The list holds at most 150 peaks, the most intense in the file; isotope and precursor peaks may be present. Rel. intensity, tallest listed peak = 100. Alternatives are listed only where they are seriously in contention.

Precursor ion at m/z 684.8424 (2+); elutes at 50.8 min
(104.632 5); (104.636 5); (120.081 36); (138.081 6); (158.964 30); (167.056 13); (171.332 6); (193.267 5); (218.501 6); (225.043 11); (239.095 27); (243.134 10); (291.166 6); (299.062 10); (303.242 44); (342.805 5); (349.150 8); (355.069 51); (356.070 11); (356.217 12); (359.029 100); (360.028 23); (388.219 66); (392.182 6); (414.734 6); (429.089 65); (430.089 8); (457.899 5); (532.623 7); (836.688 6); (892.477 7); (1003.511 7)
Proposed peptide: NSFQLDYLPSGK (confidence 90%)
Calculated monoisotopic mass: 1367.6721 Da | Mass error: -1.4 ppm | Share of listed intensity explained: 22% | Cleavages seen: 4 of 11 | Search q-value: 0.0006 | Source protein: UDP-glucose 4-epimerase (slr1540, P73424) | Position in protein: 283-294 | Observed mass: 1367.670 Da | Residues whose order the peaks leave open: N1-F3, L5-L8, S10-K12
Labelled peaks: 120.081 is imm F; 291.166 is y3; 349.150 is b3; 388.219 is y4; 392.182 is internal LDY; 892.477 is y8; 1003.511 is y9-NH3

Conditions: The sample derives from Synechocystis sp. PCC 6803. The study examines how chlorophyll synthase (ChlG) associates with Ycf39 and the high-light-inducible proteins HliC and HliD during photosystem II biogenesis in Synechocystis. FLAG-tagged ChlG complexes were pulled down from thylakoid membranes and quantified by mass spectrometry against 15N-labelled artificial protein standards. The deposited runs are two replicate pulldowns from the HliC knock-out strain after a shift to high light. Conditions of this sample: strain: FLAG-ChlG/ΔchlG/ΔhliC; genotype: FLAG-tagged ChlG, chlG deletion, hliC knockout; material: thylakoid membranes; treatment: high light (300 µmol photons m-2 s-1); time: 2 h high light; medium: BG11; extract: anti-FLAG pulldown of FLAG-ChlG complexes. The sample was digested using trypsin. The mass spectrometer was Q Exactive HF.